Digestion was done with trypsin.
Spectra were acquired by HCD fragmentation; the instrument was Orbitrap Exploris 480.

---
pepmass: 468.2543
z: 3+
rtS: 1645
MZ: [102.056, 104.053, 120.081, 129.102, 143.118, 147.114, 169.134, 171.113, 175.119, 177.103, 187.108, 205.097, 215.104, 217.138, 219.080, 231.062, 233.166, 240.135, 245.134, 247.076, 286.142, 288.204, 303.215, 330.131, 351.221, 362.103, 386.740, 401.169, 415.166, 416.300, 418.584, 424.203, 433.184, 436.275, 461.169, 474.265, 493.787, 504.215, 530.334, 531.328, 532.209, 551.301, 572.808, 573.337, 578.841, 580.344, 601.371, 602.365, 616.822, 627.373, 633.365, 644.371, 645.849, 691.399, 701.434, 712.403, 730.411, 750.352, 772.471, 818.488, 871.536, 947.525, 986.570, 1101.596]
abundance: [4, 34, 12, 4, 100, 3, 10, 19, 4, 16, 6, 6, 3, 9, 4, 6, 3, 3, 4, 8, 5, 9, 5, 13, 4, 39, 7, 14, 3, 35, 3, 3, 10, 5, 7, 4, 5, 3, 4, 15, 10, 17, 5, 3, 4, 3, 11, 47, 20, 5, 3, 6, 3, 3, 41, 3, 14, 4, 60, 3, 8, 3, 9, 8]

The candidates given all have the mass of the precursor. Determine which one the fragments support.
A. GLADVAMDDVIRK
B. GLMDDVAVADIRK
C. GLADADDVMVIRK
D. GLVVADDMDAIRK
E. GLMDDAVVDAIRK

GLMDDVAVADIRK, choice B. Looking at matched b and y ions, we get 5 for A, 18 for B, 5 for C, 6 for D and 15 for E.

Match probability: 0.99
Assignments: 104.053 imm. M | 129.102 y1-H2O | 143.118 a2 | 147.114 y1 | 171.113 b2 | 187.108 int. DV-CO | 215.104 int. DV | 217.138 int. LM-CO | 219.080 int. MD-CO | 231.062 int. DD | 245.134 int. LM | 247.076 int. MD | 286.142 int. DVA | 303.215 y2 | 330.131 int. DDV | 351.221 y6++ | 362.103 int. MDD | 386.740 y7++ | 401.169 int. DDVA | 416.300 y3 | 436.275 y8++ | 461.169 int. MDDV | 493.787 y9++ | 504.215 a5 | 531.328 y4 | 532.209 b5 | 551.301 y10++ | 602.365 y5 | 616.822 y11++ | 701.434 y6 | 772.471 y7 | 871.536 y8 | 986.570 y9 | 1101.596 y10